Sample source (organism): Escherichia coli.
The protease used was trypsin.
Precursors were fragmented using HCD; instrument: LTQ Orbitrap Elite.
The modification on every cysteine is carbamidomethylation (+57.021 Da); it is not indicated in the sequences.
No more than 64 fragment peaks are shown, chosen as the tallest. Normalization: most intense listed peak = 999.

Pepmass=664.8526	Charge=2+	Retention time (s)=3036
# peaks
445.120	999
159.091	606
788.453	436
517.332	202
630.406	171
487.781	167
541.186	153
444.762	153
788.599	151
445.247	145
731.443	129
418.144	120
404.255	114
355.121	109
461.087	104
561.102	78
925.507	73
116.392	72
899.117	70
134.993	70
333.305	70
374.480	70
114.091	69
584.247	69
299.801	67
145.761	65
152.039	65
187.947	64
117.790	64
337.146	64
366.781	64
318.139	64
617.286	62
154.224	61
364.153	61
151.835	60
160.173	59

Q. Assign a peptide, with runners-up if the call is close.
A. (pyro)-QNEWGTLLRTK, probability 0.99

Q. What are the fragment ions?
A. immonium W = 159.091 | b3 = 355.121 | y3 = 404.255 | y8^2 = 487.781 | y4 = 517.332 | b4 = 541.186 | y5 = 630.406 | y6 = 731.443 | y7 = 788.453

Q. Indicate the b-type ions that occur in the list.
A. b3 and b4.